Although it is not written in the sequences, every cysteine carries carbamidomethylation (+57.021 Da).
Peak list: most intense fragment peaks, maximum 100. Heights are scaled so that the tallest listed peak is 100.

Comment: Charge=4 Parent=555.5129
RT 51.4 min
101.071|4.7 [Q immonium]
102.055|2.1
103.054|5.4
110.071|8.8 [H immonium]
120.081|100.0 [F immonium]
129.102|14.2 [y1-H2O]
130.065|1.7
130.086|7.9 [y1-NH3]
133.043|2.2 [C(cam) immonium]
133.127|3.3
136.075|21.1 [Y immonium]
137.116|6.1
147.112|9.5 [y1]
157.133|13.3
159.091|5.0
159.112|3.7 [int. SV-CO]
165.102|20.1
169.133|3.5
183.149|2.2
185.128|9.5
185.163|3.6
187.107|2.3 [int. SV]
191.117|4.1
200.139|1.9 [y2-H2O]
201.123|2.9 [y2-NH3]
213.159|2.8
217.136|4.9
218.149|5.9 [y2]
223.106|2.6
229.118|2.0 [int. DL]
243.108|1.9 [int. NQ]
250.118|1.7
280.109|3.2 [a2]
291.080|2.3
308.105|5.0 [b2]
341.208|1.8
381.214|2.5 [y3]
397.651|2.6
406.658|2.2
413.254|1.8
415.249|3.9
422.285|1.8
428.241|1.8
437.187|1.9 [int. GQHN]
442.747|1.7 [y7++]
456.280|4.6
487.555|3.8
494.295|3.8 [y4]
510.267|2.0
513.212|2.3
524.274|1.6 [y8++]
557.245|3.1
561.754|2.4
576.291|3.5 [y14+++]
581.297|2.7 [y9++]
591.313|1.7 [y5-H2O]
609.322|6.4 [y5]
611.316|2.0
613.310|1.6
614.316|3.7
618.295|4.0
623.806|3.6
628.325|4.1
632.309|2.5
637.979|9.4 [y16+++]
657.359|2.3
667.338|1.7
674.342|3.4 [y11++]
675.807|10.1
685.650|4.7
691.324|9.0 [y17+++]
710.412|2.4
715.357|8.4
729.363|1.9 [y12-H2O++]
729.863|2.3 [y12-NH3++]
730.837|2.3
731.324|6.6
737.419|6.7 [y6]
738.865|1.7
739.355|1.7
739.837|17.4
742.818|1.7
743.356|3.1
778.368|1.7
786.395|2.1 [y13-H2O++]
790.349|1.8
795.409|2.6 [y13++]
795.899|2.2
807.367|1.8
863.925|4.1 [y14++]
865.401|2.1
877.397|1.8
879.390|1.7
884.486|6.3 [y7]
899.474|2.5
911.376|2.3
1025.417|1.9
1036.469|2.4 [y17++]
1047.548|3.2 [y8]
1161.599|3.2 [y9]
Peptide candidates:
#1 FCGQHNQSVNYFKDLYAK: 99%
Elemental formula: C100H143N27O29S | Theoretical neutral mass: 2218.0266 Da | Mass error: -1.8 ppm | Share of listed intensity explained: 54% | Bonds covered: 14 of 17 | From protein: A-kinase anchor protein 13 (AKAP13, Q12802) | Location: 2100-2117 | Observed mass: 2218.022 Da | Stretches of unproven order: G3-Q4, N6-Q7, S8-V9

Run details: Derived from Homo sapiens. Sample conditions: extract: whole proteome; method: triplex SILAC (light/medium/heavy), basic reversed-phase fractionation, Q Exactive; silac mix: light lenalidomide 1 uM, medium lenalidomide 10 uM, heavy DMSO; fraction: 16. Digested with trypsin. These are HCD spectra.